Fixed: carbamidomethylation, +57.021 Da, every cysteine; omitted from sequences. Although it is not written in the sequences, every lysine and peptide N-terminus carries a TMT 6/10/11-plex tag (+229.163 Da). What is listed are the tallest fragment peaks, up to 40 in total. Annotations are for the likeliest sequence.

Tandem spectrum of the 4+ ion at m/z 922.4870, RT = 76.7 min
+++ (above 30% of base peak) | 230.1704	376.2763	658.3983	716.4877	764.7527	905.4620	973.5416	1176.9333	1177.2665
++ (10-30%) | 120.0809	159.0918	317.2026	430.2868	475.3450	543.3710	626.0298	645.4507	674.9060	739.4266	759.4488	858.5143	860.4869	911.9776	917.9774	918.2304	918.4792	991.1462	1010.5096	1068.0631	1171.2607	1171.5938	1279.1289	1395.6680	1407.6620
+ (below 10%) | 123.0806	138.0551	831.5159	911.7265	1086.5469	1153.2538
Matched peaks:
376.28 → y1 +K
475.35 → y2 +V
645.45 → y4 +GL
716.49 → y5 +A
831.52 → y6 +D
674.91 → y8++ +CK
739.43 → y9++ +E
860.49 → y11++ +LE
626.03 → y12+++ +R
764.75 → y15+++ +TWE
905.46 → y18+++ +FCD
1010.51 → y21+++ +TVD
1086.55 → y23+++ +LD
317.20 → b1 +S
430.29 → b2 +L
543.37 → b3 +L
658.40 → b4 +D
759.45 → b5 +T
858.51 → b6 +V
973.54 → b7 +D
1395.67 → b10 +FCD
991.15 → b20+++
917.98 → parent-H2O++++
918.23 → parent-NH3++++
120.08 → Imm-F
159.09 → Imm-W
230.17 → tag ion
918.48 → parent-NH3++++ iso1
Match: SLLDTVDFCDTWERLEECKDAGLVK [0.99]
PTMs: only the fixed ones | Molecular formula: C153[13C]12H263N36[15N]3O51S2 | Calculated monoisotopic mass: 3685.8940 Da | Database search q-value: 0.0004 | Taxon: Mus musculus | Precursor neutral mass: 3685.919 Da

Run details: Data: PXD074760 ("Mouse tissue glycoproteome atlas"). Species sampled: Mus musculus. Sample details: strain: C57BL/6N; material: small intestine; extract: glycopeptide enriched (ZIC-HILIC); sex: 5 male and 5 female mice plus pooled reference in one TMT set. The protease used was trypsin. Precursors were fragmented using HCD; instrument: Orbitrap Exploris 240.